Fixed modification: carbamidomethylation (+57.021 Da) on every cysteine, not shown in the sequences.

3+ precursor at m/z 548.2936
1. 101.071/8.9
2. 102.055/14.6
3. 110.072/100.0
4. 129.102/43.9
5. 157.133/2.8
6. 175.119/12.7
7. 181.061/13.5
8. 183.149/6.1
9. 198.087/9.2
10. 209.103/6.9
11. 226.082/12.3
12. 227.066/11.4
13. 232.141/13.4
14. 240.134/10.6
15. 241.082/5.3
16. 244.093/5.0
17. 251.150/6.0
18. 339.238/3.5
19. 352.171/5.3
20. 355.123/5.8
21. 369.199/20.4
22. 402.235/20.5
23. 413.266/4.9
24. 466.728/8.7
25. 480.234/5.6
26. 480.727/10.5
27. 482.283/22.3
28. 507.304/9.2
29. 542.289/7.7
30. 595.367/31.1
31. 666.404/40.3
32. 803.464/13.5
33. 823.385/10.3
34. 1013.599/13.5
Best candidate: QDEEKPLHALLHGR
How sure: very strong, 99%
Mods: none
Chemical formula: C71H115N23O22
Monoisotopic mass: 1641.8587 Da
Explained intensity: 80%
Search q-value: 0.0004
Protein's organism: Mus musculus
Precursor neutral mass: 1641.859 Da
Order taken from the database: Q1-D2, E3-K5, P6-L7
Interpreted peaks:
1. 101.071/8.9 "a1+"
2. 102.055/14.6 "imm E"
3. 110.072/100.0 "imm H"
4. 129.102/43.9 "unassigned"
5. 157.133/2.8 "unassigned"
6. 175.119/12.7 "y1+"
7. 181.061/13.5 "unassigned"
8. 183.149/6.1 "unassigned"
9. 198.087/9.2 "unassigned"
10. 209.103/6.9 "internal-HA"
11. 226.082/12.3 "b2-H2O+"
12. 227.066/11.4 "b2-NH3+"
13. 232.141/13.4 "y2+"
14. 240.134/10.6 "unassigned"
15. 241.082/5.3 "unassigned"
16. 244.093/5.0 "b2+"
17. 251.150/6.0 "internal-LH"
18. 339.238/3.5 "internal-KPL"
19. 352.171/5.3 "y3-NH3+"
20. 355.123/5.8 "b3-H2O+"
21. 369.199/20.4 "y3+"
22. 402.235/20.5 "y7++"
23. 413.266/4.9 "unassigned"
24. 466.728/8.7 "unassigned"
25. 480.234/5.6 "b8-H2O++"
26. 480.727/10.5 "b8-NH3++"
27. 482.283/22.3 "y4+"
28. 507.304/9.2 "y9++"
29. 542.289/7.7 "precursor-H2O+++"
30. 595.367/31.1 "y5+"
31. 666.404/40.3 "y6+"
32. 803.464/13.5 "y7+"
33. 823.385/10.3 "b7-NH3+"
34. 1013.599/13.5 "y9+"

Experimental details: organism=Mus musculus. The sample: strain: CD1; material: plasma; extract: heparin-bound fraction; health: normal pancreas. The sample was digested using trypsin. MS instrument: Q Exactive.